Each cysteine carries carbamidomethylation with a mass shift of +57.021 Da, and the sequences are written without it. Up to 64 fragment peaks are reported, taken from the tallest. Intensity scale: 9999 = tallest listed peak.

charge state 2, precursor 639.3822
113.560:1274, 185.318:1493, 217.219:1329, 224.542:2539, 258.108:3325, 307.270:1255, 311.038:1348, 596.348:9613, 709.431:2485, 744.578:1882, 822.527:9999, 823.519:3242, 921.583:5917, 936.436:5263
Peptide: GAEVVIIPAGVPR
Chance of being right: 90%
Competing matches: nothing close
Formula: C58H100N16O16
Calculated monoisotopic mass: 1276.7503 Da
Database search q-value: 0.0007
Interpreted peaks: 258.108 (b3), 596.348 (y6), 709.431 (y7), 921.583 (y9)

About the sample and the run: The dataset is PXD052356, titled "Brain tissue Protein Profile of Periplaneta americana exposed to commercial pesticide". Sample from Periplaneta americana. Experimental condition: material: brain tissue; treatment: commercial pesticide (Laxman Rekha). Enzymatic digestion was performed using trypsin. The spectra come from Q Exactive, and fragmentation was by HCD.